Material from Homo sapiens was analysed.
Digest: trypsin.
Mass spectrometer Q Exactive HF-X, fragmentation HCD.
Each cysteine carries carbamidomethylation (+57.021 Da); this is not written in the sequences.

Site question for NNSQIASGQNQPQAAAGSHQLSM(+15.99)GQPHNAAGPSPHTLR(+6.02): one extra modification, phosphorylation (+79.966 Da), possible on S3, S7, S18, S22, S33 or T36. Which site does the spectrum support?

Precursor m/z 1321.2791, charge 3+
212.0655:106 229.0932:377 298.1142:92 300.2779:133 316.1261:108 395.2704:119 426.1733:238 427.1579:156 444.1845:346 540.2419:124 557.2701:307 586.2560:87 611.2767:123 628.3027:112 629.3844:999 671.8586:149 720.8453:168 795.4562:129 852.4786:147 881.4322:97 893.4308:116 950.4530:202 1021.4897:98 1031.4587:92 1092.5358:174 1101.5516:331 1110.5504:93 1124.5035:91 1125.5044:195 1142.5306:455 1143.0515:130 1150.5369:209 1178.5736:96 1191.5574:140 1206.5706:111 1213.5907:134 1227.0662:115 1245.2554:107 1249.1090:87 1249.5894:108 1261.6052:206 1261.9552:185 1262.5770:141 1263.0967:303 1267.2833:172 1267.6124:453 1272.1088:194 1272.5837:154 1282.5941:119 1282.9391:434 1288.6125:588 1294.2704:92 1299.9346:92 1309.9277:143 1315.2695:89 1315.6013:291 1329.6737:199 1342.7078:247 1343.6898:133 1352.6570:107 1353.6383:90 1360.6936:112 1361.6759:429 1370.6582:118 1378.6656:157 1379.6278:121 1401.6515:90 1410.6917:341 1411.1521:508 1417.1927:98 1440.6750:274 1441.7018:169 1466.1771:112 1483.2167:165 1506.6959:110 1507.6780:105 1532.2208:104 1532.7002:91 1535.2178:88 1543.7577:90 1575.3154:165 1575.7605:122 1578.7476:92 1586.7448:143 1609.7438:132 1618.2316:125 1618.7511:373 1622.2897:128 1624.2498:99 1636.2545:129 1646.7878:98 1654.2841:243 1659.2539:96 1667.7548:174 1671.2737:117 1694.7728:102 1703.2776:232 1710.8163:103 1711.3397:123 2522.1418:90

With the modification at S33, the peptide reads NNSQIASGQNQPQAAAGSHQLSM(+15.99)GQPHNAAGPS(+79.97)PHTLR(+6.02). y3 at 395.2704 and y5 at 629.3844 can be explained by S33 but not by T36. A modification at S33 accounts for y8 at 950.4530, y10 at 1092.5358 and y13 at 1440.6750, whereas one at S22 does not. y8 at 950.4530, y10 at 1092.5358 and y13 at 1440.6750: consistent with S33, not with S18.

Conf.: near certain
Assigned peaks: {"395.2704": "y3", "629.3844": "y5", "893.4308": "y7", "950.4530": "y8", "1021.4897": "y9", "1092.5358": "y10", "1206.5706": "y11", "1440.6750": "y13", "720.8453": "y13(2+)", "1191.5574": "y22(2+)", "1227.0662": "y23(2+)", "1262.5770": "y24(2+)", "1624.2498": "y31(2+)", "1667.7548": "y32(2+)", "1703.2776": "y33(2+)", "1245.2554": "y36(3+)", "229.0932": "b2", "316.1261": "b3", "444.1845": "b4", "557.2701": "b5", "628.3027": "b6", "1142.5306": "b11", "2522.1418": "b25", "1506.6959": "b30(2+)", "1535.2178": "b31(2+)", "795.4562": "y7-H3PO4", "852.4786": "y8-H3PO4", "1342.7078": "y13-H3PO4", "671.8586": "y13-H3PO4(2+)", "881.4322": "y17-H3PO4(2+)", "1213.5907": "y24-H3PO4(2+)", "1249.1090": "y25-H3PO4(2+)", "1353.6383": "y26-NH3(2+)", "1361.6759": "y27-H3PO4(2+)", "1401.6515": "y27-H2O(2+)", "1466.1771": "y28-NH3(2+)", "1586.7448": "y30-H2O(2+)", "1618.7511": "y32-H3PO4(2+)", "1659.2539": "y32-NH3(2+)", "1654.2841": "y33-H3PO4(2+)", "1671.2737": "y33-CH4SO(2+)", "1694.7728": "y33-NH3(2+)", "1710.8163": "y34-H3PO4(2+)", "212.0655": "b2-NH3", "298.1142": "b3-H2O", "426.1733": "b4-H2O", "427.1579": "b4-NH3", "540.2419": "b5-NH3", "611.2767": "b6-NH3", "1124.5035": "b11-H2O", "1125.5044": "b11-NH3", "1618.2316": "b33-H3PO4(2+)", "1288.6125": "prec-H3PO4(3+)", "1315.2695": "prec-H2O(3+)", "1315.6013": "prec-NH3(3+)"}